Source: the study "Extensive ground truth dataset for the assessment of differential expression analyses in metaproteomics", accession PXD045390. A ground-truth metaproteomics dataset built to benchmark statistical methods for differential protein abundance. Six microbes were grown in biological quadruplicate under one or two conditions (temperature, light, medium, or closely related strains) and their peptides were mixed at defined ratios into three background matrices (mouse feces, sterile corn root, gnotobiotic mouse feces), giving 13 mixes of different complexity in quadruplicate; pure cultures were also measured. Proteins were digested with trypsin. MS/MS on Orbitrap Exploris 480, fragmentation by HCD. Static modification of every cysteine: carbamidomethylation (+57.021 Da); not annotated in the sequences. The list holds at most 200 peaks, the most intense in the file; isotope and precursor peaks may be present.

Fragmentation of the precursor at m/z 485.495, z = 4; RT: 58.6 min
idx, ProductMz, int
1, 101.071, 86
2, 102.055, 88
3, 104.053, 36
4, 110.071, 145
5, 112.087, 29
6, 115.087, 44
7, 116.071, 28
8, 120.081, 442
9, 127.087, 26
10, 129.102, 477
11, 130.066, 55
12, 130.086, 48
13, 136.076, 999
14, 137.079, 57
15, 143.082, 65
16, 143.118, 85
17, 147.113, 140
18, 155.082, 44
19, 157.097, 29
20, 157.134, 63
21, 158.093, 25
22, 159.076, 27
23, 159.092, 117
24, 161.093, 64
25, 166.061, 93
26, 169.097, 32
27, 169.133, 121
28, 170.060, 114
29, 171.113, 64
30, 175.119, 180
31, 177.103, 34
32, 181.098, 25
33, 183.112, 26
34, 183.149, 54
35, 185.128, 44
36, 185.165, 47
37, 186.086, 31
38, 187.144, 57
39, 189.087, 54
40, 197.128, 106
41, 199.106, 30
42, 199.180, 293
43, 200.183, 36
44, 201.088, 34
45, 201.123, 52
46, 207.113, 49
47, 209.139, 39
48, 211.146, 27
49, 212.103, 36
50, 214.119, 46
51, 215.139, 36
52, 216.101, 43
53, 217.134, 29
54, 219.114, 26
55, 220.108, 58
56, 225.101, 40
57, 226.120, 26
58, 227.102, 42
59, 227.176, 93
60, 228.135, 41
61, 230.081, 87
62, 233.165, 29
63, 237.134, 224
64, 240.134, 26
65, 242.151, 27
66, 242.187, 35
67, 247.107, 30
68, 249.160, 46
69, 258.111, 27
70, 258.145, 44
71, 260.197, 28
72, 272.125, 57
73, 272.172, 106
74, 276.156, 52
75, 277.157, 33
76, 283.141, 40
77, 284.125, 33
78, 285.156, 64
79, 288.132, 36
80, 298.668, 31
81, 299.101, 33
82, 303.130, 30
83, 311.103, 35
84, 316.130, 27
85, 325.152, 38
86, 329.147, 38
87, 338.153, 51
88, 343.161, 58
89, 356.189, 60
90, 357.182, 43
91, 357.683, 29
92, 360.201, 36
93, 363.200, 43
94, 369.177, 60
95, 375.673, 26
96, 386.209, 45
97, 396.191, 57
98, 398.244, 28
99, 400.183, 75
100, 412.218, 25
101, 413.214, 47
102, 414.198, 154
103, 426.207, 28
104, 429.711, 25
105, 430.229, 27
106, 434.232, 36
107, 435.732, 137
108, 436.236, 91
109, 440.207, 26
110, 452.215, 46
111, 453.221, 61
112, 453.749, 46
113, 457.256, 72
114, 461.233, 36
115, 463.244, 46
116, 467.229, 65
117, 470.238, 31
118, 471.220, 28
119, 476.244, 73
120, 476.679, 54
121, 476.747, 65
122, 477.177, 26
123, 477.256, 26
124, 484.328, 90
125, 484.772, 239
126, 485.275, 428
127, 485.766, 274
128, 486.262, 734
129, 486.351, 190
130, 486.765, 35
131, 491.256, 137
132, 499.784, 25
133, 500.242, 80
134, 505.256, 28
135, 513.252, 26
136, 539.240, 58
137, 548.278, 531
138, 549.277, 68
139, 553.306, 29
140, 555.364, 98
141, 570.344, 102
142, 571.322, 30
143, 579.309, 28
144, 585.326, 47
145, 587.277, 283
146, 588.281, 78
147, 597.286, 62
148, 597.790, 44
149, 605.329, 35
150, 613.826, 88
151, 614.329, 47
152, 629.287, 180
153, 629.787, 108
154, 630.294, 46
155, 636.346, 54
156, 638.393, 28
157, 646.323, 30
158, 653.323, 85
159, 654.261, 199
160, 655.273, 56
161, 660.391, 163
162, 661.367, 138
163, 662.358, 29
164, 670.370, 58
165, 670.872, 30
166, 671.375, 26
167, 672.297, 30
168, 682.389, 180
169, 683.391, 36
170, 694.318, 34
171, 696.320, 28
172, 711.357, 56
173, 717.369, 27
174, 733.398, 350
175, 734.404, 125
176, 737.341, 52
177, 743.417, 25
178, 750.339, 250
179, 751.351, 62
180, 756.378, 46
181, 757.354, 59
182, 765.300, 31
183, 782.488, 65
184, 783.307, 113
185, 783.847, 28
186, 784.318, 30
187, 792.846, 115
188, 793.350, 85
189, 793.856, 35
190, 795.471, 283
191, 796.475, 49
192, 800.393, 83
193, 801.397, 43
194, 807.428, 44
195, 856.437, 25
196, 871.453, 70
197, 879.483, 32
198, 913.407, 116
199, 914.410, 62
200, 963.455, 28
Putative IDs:
1) LIKPEGPSGFYYSSHEK, 0.99
Formula: C90H131N21O27; Monoisotopic mass: 1937.9523 Da; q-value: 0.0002; Residues whose order the peaks leave open: P4-G6, P7-G9
Labelled peaks:
| m/z | ion |
|---|---|
| 102.055 | imm(E) |
| 110.071 | imm(H) |
| 120.081 | imm(F) |
| 129.102 | y_1-H2O |
| 130.066 | y_2-NH3++ |
| 130.086 | y_1-NH3 |
| 136.076 | imm(Y) |
| 137.079 | imm(Y) 13C |
| 147.113 | y_1 |
| 169.133 | b_3-H2O++ |
| 199.180 | a_2 |
| 200.183 | a_2 13C |
| 207.113 | y_3++ |
| 227.176 | b_2 |
| 258.145 | y_2-H2O |
| 276.156 | y_2 |
| 284.125 | internal PEG |
| 375.673 | y_6++ |
| 396.191 | y_3-NH3 |
| 412.218 | internal KPEG |
| 413.214 | y_3 |
| 500.242 | y_4 |
| 587.277 | y_5 |
| 588.281 | y_5 13C |
| 638.393 | b_6 |
| 711.357 | b_13-H2O++ |
| 750.339 | y_6 |
| 783.847 | y_14-H2O++ |
| 792.846 | y_14++ |
| 793.350 | y_14++ 13C |
| 793.856 | y_14++ 13C2 |
| 879.483 | b_9 |
| 913.407 | y_7 |
| 914.410 | y_7 13C |
Probably co-isolated: TGNKPIALLGGATSR, 3+, precursor 485.95. Ions: b_2 159.076, y_1 175.119, y_3 363.200, y_4 434.232, y_5 491.256, y_6 548.278, b_7 682.389, b_8 795.471